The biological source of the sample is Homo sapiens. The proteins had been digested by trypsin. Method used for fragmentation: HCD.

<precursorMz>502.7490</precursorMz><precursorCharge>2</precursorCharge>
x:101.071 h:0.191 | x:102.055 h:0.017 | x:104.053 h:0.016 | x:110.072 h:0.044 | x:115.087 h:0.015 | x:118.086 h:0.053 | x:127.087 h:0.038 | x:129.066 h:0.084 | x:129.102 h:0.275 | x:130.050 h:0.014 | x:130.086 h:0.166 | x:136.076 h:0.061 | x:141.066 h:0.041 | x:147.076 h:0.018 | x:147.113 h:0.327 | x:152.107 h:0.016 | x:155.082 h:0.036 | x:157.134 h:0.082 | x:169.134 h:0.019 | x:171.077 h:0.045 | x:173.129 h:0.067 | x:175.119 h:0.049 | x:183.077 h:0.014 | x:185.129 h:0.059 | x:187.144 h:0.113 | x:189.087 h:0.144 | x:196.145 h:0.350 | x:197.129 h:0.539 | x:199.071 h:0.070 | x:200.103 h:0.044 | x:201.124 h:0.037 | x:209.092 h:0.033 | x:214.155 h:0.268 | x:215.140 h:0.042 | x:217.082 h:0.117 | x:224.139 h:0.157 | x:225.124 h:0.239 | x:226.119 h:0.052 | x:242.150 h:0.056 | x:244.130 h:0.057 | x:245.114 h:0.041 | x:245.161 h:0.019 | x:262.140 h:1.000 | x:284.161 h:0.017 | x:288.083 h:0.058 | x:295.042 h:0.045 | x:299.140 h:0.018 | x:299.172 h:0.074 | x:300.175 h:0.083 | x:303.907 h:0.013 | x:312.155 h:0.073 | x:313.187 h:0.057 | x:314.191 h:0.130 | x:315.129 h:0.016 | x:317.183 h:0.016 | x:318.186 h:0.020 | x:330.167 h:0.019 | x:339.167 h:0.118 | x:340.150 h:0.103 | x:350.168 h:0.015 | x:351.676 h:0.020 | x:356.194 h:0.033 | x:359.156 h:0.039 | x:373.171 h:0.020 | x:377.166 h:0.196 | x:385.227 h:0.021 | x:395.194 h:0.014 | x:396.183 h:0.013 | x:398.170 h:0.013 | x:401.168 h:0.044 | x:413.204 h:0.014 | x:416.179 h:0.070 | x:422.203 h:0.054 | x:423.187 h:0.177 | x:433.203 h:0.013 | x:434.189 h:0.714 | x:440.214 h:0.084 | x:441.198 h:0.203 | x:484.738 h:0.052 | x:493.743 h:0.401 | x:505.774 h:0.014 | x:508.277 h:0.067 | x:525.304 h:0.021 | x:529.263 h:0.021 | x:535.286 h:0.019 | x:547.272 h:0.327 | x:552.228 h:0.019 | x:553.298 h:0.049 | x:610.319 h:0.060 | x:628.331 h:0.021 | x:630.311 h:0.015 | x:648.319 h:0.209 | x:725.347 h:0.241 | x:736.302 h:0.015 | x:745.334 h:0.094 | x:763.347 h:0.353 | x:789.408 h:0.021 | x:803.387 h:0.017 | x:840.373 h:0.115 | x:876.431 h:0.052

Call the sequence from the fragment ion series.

With m/z 502.7490 and charge 2+, the precursor has a neutral mass of 1003.483 Da.

y ladder (C-terminus first), start = water + proton (19.018):
y1 147.113: +128.095 = K
y2 262.140: +115.027 = D
y3 377.166: +115.026 = a mass that would fit D
y4 434.189: +57.023 = G
y5 547.272: +113.083 = L/I
y6 648.319: +101.047 = T
y7 763.347: +115.028 = D
y8 876.431: +113.084 = L/I
What remains between the final y ion and the whole peptide (MH+)? 128.06 = Q

Reading the b ions from the N-terminus, with a proton (1.007) as the start:
b2 242.150: +241.143 = tentatively L/I + Q, order unknown
b ion 628.331: +386.181 = residues left unassigned
Subtract the last b ion from the whole peptide (MH+, less water): 358.15 = residues left unassigned

Putting the steps together: QLDTLG[115.026]DK. This is not a full sequence. L stands for leucine or isoleucine, which have the same mass.

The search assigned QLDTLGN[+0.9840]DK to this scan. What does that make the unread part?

Gap 115.026 -> N[+0.9840] (115.027)
Its calculated mass is 1003.482 Da, and the precursor gives 1003.483.

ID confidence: 0.99
Assignments:
  262.140 y2
  434.189 y4
  197.129 TL-H2O internal
  493.743 prec-H2O++
  763.347 y7
  147.113 y1
  547.272 y5
  129.102 y1-H2O
  214.155 a2
  725.347 b7-H2O
  225.124 b2-NH3
  648.319 y6
  441.198 b4-NH3
  377.166 y3
  101.071 a1
  130.086 y1-NH3
  224.139 b2-H2O
  189.087 DT-CO internal
  339.167 b3-H2O
  217.082 DT internal
  840.373 b8-H2O
  187.144 TL-CO internal
  340.150 b3-NH3
  745.334 y7-H2O
  440.214 b4-H2O
  312.155 LDT-H2O internal
  199.071 DT-H2O internal
  416.179 y4-H2O
  610.319 b6-H2O
  288.083 GN[+0.9840]D internal
  244.130 y2-H2O
  242.150 b2
  876.431 y8
  553.298 b5-H2O
  401.168 LGN[+0.9840]D internal
  215.140 TL internal
  245.114 y2-NH3
  359.156 y3-H2O
  628.331 b6
  529.263 y5-H2O
  373.171 y7-H2O++
  330.167 LDT internal
  630.311 y6-H2O